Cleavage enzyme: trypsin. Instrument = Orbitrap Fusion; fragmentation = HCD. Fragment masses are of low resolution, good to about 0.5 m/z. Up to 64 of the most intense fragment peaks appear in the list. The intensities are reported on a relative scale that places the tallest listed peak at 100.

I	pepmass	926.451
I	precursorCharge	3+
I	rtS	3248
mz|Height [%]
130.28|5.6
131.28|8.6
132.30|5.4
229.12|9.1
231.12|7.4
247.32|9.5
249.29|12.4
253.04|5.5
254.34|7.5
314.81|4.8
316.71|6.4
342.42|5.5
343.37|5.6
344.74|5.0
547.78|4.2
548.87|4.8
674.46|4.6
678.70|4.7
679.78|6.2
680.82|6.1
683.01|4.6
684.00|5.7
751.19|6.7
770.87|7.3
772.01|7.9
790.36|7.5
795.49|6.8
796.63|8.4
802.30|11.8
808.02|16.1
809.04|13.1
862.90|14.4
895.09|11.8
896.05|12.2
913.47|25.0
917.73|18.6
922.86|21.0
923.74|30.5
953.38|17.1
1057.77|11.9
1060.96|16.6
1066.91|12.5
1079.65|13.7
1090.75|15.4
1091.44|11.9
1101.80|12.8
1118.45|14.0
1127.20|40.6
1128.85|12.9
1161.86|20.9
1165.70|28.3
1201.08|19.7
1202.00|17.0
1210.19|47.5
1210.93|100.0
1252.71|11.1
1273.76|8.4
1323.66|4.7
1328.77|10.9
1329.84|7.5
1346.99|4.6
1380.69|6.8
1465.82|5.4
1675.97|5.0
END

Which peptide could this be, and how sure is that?
SGTIPSDSQGATPLHYAAQSNFAETVK - high

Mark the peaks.
547.78 (y10 2+); 1165.70 (y11); 1328.77 (y12); 1465.82 (y13); 1675.97 (y15); 953.38 (y18 2+); 1060.96 (y20 2+); 1118.45 (y21 2+); 1161.86 (y22 2+); 1210.19 (y23 2+); 1201.08 (y23-H2O 2+); 913.47 (b10-NH3); 1329.84 (y12 13C)

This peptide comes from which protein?
Inversin (INVS, Q9Y283), residues 280 to 306.

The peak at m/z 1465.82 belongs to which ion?
The peak at m/z 1465.82 is the ion y13, which here means the last 13 residues (HYAAQSNFAETVK), charge 1+.